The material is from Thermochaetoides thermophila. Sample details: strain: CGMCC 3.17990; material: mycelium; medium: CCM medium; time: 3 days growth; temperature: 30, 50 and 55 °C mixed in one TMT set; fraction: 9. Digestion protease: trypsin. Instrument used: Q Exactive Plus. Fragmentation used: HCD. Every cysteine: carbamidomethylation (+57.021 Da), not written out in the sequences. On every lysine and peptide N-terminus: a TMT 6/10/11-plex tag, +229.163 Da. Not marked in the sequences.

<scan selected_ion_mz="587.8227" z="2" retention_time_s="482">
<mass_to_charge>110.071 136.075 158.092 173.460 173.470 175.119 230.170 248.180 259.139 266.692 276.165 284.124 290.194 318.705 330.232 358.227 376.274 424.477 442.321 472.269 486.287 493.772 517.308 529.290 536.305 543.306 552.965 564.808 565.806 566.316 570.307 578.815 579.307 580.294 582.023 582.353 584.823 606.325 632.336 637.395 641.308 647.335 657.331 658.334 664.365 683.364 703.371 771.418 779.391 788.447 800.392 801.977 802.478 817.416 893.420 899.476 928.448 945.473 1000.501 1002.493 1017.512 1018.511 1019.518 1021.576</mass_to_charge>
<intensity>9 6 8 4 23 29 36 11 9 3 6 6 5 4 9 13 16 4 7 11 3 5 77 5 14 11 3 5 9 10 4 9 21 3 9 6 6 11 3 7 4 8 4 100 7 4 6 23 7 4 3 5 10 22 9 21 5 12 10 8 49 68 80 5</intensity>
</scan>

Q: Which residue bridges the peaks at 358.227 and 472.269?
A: Here the gap is 114.042, a match for asparagine (N) with its residue mass of 114.043.

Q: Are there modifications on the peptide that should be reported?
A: No reportable modification.

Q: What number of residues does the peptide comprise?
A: A total of 8 residues.

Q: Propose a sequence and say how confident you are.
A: QNADLQTR (very high)

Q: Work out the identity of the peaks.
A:
175.119 → y1
276.165 → y2
517.308 → y4
632.336 → y5
703.371 → y6
817.416 → y7
358.227 → b1
472.269 → b2
543.306 → b3
658.334 → b4
771.418 → b5
899.476 → b6
158.092 → y1-NH3
259.139 → y2-NH3
800.392 → y7-NH3
641.308 → b4-NH3
330.232 → a1
578.815 → parent-H2O++
579.307 → parent-NH3++
230.170 → tag ion

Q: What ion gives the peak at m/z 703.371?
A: m/z 703.371 represents y6, namely the last 6 residues (ADLQTR), charge 1+.

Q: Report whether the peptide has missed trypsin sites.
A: Count: 0.

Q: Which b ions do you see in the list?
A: b1, b2, b3, b4, b5 and b6.